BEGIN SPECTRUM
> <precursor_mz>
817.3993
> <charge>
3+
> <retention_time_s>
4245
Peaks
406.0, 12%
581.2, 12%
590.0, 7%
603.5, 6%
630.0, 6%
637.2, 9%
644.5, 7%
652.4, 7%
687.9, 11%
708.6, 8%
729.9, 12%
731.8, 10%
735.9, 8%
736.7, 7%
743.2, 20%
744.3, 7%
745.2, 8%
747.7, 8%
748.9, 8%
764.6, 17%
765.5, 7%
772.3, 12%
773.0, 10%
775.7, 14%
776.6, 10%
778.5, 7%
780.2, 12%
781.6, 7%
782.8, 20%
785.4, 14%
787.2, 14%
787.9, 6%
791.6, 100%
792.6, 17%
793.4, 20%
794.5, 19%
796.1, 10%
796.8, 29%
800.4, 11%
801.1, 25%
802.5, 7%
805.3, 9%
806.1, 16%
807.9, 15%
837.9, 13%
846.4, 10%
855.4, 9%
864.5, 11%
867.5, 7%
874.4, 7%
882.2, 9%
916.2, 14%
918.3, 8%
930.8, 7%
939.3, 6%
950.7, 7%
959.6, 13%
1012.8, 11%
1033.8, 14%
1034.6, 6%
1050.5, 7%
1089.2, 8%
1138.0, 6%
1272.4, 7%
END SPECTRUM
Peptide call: (+57.02)-LLC(+57.02)SVIGGTDQAQWEDITGTTK (very low, 35%)
Measured neutral mass: 2449.176 Da
Peak annotations:
- 590.0: y10++
- 637.2: b12++
- 800.4: b7
- 846.4: y8-H2O
- 864.5: y8
- 916.2: b16++
- 1050.5: y9

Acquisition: The sample was digested using trypsin. Spectra were acquired by CID fragmentation. Fragment masses are of low resolution, good to about 0.5 m/z.